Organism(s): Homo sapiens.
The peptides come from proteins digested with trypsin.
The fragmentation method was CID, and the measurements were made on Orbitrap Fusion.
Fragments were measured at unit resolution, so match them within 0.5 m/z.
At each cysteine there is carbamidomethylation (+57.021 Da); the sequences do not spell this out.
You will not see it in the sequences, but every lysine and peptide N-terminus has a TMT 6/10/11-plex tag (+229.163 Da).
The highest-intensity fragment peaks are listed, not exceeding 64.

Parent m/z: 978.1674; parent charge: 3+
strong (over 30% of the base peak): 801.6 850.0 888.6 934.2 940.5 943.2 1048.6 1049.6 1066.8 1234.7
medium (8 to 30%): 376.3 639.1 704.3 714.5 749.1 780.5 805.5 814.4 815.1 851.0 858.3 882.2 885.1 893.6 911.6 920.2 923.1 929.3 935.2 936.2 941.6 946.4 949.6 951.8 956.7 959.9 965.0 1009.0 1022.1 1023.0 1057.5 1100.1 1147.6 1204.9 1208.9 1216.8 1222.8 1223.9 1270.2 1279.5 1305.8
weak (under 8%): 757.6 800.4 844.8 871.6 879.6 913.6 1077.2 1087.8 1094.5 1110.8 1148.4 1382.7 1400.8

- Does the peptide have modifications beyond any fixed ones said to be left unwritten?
  Negative.

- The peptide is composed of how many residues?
  It contains 23 residues.

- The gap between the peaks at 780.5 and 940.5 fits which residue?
  Observed 160.0, residue mass 160.0, matched to cysteine (C) with carbamidomethylation.

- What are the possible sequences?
  SVNHLCPTSSDSLASVCSPSQLK [99%]

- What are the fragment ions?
  376.3 y1
704.3 y4
714.5 b11(2+)
749.1 b12-H2O(2+)
780.5 b5
801.6 y5
805.5 b13-H2O(2+)
814.4 b13(2+)
850.0 b14(2+)
871.6 y6-NH3
888.6 y6
893.6 b15(2+)
934.2 b16-H2O(2+)
940.5 b6
941.6 b6+i
943.2 b16(2+)
1023.0 b17(2+)
1048.6 y7
1049.6 y7+i
1057.5 b18-H2O(2+)
1066.8 b18(2+)
1077.2 y18(2+)
1147.6 y8
1148.4 y8+i
1216.8 y9-H2O
1222.8 b21(2+)
1234.7 y9
1270.2 b22-H2O(2+)
1279.5 b22(2+)
1305.8 y10
1400.8 y11-H2O

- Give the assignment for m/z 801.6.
  The ion y5 gives the peak at m/z 801.6; it corresponds to the last 5 residues (PSQLK), charge 1+.